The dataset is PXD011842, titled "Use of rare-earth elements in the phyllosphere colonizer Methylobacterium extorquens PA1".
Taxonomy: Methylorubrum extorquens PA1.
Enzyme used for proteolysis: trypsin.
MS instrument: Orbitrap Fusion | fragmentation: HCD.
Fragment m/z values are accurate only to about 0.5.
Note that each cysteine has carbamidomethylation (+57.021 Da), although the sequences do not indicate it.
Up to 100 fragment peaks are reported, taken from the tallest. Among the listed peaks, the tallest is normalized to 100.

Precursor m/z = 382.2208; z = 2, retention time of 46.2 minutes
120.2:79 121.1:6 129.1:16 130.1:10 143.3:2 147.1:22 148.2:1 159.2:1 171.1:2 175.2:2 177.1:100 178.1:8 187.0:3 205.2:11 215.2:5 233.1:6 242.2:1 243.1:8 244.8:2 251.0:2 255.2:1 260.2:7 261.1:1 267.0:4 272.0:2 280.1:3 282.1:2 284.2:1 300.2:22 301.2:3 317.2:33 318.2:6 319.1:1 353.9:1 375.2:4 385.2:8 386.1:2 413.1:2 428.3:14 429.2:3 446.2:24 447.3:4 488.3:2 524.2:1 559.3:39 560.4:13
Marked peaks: imm. F = 120.2; y1-H2O+ = 129.1; y1+ = 147.1; a2+ = 177.1; b2-H2O+ = 187.0; b2+ = 205.2; y2-NH3+ = 243.1; y2+ = 260.2; b3-H2O+ or y3-NH3+ = 300.2; y3+ = 317.2; b3+ = 318.2; y4-H2O+ = 428.3; y4+ = 446.2; y5+ = 559.3; y5+ isotope = 560.4
Assignment: GFIEGLK (very high)
PTMs: none; Chemical formula: C36H58N8O10; Mass error: -0.7 ppm; Neutral mass: 762.427 Da